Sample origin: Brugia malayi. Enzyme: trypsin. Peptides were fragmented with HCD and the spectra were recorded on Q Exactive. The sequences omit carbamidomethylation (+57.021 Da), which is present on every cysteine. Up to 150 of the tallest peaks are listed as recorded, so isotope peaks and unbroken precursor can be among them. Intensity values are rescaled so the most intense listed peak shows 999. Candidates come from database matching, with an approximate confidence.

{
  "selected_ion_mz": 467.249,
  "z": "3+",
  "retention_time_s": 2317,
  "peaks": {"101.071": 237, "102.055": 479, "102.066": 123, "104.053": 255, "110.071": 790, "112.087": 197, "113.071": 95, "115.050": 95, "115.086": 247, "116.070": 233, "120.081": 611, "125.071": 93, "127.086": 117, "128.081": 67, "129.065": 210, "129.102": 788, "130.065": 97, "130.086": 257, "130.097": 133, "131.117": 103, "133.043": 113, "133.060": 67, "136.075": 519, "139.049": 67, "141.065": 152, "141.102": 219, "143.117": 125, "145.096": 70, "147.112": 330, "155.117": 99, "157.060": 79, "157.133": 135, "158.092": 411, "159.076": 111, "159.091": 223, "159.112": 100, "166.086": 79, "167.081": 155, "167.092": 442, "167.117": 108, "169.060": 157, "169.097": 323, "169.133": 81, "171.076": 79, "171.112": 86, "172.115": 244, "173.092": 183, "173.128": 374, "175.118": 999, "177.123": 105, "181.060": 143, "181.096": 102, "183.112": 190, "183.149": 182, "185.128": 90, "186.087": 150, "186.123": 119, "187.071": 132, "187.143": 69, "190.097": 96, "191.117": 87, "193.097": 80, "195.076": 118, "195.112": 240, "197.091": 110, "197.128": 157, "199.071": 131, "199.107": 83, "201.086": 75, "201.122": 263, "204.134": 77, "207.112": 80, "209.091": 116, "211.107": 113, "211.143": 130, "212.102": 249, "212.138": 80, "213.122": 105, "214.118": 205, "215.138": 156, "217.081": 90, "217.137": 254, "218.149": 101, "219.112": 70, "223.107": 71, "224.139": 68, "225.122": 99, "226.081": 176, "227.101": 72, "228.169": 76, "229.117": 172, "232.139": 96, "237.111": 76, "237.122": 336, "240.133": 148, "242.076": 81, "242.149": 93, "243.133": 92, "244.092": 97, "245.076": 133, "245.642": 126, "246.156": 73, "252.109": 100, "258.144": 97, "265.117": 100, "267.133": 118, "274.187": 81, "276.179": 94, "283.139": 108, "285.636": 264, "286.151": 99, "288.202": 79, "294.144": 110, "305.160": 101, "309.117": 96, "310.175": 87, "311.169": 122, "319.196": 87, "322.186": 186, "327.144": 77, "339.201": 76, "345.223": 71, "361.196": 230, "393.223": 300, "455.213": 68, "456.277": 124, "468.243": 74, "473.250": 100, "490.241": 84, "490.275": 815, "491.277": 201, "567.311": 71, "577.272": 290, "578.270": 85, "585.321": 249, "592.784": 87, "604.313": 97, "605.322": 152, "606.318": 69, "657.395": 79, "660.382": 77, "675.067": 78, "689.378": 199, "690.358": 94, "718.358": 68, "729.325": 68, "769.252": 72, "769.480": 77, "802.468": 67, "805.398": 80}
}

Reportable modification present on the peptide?
The answer is no.

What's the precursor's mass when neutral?
That works out to 1398.725 Da: (m/z − 1.00728) × 3.

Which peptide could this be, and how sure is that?
#1 KVEVEPNNPAFR (confidence 99%)

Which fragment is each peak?
y1 (175.118); y4 (490.275); immonium F (120.081); immonium E (102.055); y1-NH3 (158.092); y3 (393.223); b5 (585.321); y4 13C (491.277); immonium R-NH3 (112.087); y2 (322.186); b2-NH3 (211.143); y4^2+ (245.642); b4 (456.277); internal-NPA (283.139); y2-NH3 (305.160); y4-NH3 (473.250); y5 (604.313); b2 (228.169); b3-H2O (339.201); b5-H2O (567.311); internal-EVEP (455.213); y6 (718.358)

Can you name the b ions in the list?
b2, b4 and b5.